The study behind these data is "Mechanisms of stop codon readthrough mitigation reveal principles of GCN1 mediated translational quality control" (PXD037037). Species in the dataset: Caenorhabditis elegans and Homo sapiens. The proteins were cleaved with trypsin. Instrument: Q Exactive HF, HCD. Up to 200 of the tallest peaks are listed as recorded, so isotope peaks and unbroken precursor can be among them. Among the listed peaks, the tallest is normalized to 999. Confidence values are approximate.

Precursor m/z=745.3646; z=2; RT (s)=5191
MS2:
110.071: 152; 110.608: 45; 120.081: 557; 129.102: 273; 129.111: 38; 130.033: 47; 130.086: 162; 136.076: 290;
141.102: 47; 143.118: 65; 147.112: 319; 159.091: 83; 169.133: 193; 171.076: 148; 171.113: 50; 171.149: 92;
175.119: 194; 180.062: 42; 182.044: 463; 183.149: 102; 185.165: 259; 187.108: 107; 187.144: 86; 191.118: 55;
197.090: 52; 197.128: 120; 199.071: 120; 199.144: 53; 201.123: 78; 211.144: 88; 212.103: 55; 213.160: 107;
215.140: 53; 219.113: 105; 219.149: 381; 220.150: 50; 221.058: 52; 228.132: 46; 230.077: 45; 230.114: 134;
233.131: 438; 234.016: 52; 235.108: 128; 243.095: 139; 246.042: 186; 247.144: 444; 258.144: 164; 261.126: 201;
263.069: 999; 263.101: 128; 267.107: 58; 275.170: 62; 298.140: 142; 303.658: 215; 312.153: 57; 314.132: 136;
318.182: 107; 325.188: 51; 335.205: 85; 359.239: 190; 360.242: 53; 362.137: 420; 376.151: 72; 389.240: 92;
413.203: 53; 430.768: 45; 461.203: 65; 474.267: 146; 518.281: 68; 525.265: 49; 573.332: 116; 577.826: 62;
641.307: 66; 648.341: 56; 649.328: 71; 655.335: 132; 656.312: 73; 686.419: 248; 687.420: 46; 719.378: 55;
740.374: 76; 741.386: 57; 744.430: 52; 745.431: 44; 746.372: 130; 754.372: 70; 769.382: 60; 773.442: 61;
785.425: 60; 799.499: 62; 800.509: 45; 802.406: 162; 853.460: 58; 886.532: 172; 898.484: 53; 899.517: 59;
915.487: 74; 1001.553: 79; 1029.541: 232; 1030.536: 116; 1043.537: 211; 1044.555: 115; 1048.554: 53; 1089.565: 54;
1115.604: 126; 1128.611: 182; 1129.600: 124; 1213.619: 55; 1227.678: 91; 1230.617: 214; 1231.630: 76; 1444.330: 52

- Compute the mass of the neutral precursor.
  Mass (neutral) 1488.715 Da, computed as (m/z − 1.00728) × 2.

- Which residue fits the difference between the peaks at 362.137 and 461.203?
  They sit 99.066 apart, and that matches valine (V) (residue mass 99.068).

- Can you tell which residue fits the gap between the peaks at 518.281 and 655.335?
  The interval measures 137.054 and matches histidine (H), residue mass 137.059.

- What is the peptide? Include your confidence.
  DM[+15.9949]VVNLFHELEK
Confidence: fairly confident, 90%

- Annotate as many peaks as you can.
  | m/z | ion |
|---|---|
| 110.071 | imm H |
| 120.081 | imm F |
| 129.102 | y1-H2O |
| 130.086 | y1-NH3 |
| 147.112 | y1 |
| 199.071 | b2-CH4SO |
| 258.144 | y2-H2O |
| 263.069 | b2 |
| 298.140 | b3-CH4SO |
| 362.137 | b3 |
| 389.240 | y3 |
| 461.203 | b4 |
| 518.281 | y4 |
| 655.335 | y5 |
| 802.406 | y6 |
| 898.484 | y7-NH3 |
| 915.487 | y7 |
| 1029.541 | y8 |
| 1030.536 | y8 isotope |
| 1128.611 | y9 |
| 1227.678 | y10 |
Looks chimeric with: M[+15.9949]LDNDSILVDAIR, 2+, precursor 745.88. Ions: y1 175.119, b2 261.126, y3 359.239, b3 376.151, y4 474.267, y5 573.332, y6 686.419, y7 799.499, y8 886.532, y10 1115.604